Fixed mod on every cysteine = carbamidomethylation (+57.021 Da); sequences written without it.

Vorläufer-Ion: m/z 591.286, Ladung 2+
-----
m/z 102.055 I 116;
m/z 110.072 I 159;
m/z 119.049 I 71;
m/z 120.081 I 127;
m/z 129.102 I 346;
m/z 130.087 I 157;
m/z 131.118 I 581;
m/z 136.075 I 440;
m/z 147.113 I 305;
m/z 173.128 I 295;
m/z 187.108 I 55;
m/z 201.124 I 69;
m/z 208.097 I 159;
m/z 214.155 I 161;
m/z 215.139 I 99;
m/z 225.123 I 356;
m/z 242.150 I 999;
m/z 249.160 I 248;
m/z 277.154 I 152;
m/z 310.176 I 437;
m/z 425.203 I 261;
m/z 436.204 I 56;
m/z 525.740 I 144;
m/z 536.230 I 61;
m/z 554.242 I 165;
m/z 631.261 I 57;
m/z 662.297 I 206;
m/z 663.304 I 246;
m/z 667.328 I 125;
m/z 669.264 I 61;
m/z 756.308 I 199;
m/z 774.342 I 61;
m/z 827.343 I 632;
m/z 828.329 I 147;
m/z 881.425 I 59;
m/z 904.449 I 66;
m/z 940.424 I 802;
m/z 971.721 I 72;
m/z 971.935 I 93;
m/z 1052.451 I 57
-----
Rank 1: LQIASDEN[Deamidated]YK [secure, 99%]
Modified residues: deamidation on N8 | Molecular formula: C51H80N12O20 | Calculated monoisotopic mass: 1180.5612 Da | Share of listed intensity explained: 63% | Bonds covered: 7 of 9 | Source protein: Spectrin alpha chain, non-erythrocytic 1 (SPTAN1, Q13813) | Protein positions: 64-73 | Organism: Homo sapiens | Measured neutral mass: 1180.557 Da | Residues the ladder does not order: L1-Q2, S5-D6
Annotated peaks: 242.15 = b2+, 940.42 = y8+, 827.34 = y7+, 136.08 = imm(Y), 310.18 = y2+, 225.12 = b2-NH3+, 129.10 = y1-H2O+, 147.11 = y1+, 425.20 = y3+, 756.31 = y6+, 554.24 = y4+, 214.16 = a2+, 130.09 = y1-NH3+, 525.74 = y9-H2O++, 102.06 = imm(E), 536.23 = y4-H2O+

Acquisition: organism=Homo sapiens. Recorded for this sample: method: Q Exactive, LC-MS/MS. The peptides come from proteins digested with trypsin. Fragmentation = HCD.